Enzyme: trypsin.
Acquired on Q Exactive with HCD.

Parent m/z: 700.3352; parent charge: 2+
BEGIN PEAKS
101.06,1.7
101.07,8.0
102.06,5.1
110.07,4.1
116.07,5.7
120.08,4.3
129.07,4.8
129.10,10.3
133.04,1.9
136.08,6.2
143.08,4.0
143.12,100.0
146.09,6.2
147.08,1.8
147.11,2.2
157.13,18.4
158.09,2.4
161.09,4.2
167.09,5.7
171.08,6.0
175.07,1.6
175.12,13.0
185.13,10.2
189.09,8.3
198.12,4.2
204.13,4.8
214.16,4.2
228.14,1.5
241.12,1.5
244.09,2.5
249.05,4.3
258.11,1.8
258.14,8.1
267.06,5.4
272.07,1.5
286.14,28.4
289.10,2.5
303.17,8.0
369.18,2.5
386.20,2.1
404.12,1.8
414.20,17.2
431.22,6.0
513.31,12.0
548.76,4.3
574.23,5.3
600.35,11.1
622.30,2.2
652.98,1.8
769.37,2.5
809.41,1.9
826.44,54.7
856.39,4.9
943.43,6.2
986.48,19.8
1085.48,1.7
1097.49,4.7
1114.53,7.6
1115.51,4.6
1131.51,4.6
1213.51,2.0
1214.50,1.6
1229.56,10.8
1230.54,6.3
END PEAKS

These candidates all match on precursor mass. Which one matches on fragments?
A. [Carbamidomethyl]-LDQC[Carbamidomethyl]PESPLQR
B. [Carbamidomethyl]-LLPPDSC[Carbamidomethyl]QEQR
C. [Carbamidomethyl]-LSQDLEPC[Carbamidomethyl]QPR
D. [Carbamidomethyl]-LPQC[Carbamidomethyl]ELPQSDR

Answer: A ([Carbamidomethyl]-LDQC[Carbamidomethyl]PESPLQR). The b and y ion matches total 11 for A, 3 for B, 4 for C and 2 for D.

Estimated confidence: 90%
Matched peaks: [(101.07, "imm. Q"), (102.06, "imm. E"), (133.04, "imm. C(cam)"), (143.12, "a1+"), (158.09, "y1-NH3+"), (175.12, "y1+"), (244.09, "internal DQ"), (258.14, "a2+"), (286.14, "b2+"), (289.10, "internal QC[Carbamidomethyl]"), (386.20, "a3+"), (404.12, "internal DQC[Carbamidomethyl]"), (414.20, "b3+"), (513.31, "y4+"), (548.76, "y9-H2O++"), (574.23, "b4+"), (600.35, "y5+"), (809.41, "y7-NH3+"), (826.44, "y7+"), (986.48, "y8+"), (1097.49, "b9+"), (1114.53, "y9+"), (1229.56, "y10+")]